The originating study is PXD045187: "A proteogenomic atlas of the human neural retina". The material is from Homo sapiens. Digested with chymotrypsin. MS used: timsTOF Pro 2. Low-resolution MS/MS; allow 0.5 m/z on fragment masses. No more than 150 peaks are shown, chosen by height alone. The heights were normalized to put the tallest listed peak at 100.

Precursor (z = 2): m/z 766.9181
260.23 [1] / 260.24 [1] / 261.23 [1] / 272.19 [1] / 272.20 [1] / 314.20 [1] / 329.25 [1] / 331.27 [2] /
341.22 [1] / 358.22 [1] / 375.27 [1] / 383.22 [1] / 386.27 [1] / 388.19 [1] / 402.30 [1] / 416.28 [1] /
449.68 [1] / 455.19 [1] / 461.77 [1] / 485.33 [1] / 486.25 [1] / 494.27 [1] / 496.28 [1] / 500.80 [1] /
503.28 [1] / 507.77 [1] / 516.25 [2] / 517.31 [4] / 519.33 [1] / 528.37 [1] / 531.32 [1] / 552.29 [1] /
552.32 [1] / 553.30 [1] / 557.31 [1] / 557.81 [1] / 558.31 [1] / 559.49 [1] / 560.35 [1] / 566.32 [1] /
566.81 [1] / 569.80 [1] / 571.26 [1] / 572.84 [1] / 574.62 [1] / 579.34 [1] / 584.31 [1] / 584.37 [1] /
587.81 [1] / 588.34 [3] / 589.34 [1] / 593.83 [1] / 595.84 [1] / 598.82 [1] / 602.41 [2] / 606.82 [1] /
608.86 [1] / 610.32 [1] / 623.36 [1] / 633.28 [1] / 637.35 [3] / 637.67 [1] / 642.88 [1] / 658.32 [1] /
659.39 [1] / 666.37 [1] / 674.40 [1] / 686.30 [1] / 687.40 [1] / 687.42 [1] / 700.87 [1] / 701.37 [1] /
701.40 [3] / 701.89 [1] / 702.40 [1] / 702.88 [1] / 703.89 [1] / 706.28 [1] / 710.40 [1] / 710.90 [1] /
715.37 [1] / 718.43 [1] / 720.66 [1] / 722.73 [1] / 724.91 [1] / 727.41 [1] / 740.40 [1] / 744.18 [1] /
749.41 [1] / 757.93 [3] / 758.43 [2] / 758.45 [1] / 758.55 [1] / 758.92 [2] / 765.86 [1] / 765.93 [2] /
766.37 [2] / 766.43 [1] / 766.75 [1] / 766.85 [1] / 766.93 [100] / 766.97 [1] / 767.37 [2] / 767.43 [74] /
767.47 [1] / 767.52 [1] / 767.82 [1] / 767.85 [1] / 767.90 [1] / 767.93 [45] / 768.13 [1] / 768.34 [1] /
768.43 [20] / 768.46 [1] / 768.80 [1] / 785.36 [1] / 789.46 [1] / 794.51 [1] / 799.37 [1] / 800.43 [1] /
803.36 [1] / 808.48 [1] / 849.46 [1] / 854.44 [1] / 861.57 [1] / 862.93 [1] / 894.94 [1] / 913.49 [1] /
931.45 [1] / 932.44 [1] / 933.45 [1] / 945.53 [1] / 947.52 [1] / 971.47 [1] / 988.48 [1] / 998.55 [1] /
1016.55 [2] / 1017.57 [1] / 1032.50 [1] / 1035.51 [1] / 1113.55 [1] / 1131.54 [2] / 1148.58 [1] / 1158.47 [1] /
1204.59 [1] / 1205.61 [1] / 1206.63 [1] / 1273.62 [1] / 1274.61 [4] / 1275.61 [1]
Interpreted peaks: 260.23 = y2 +KL, 331.27 = y3 +A, 402.30 = y4 +A, 602.41 = y6 +TV, 945.53 = y9 +VED, 1016.55 = y10 +A, 1204.59 = y12 +GM, 702.88 = y14^2+ +SL, 329.25 = b3 +KSL, 386.27 = b4 +G, 517.31 = b5 +M, 588.34 = b6 +A, 687.40 = b7 +V, 931.45 = b9 +ED, 1032.50 = b10 +T, 1131.54 = b11 +V, 1273.62 = b13 +AA, 637.35 = b13^2+, 701.40 = b14^2+ +K, 314.20 = y3-NH3, 584.37 = y6-H2O, 571.26 = b6-NH3, 799.37 = b8-NH3, 913.49 = b9-H2O, 1113.55 = b11-H2O, 358.22 = a4, 757.93 = prec-H2O^2+, 589.34 = b6 13C, 800.43 = b8-NH3 13C, 932.44 = b9 13C, 1017.57 = y10 13C, 1205.61 = y12 13C
Candidate peptides:
1. KSLGMAVEDTVAAKL (high, 99%)
Calculated mass: 1531.8280 Da; Precursor error: -4.1 ppm; Intensity explained: 11%; Bond coverage: 12 of 14; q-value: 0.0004; Protein: Ketimine reductase mu-crystallin (CRYM, Q14894); Residues: 291-305; Species: Homo sapiens; Observed mass: 1531.822 Da; Order not shown by the fragments: S2-L3, E8-D9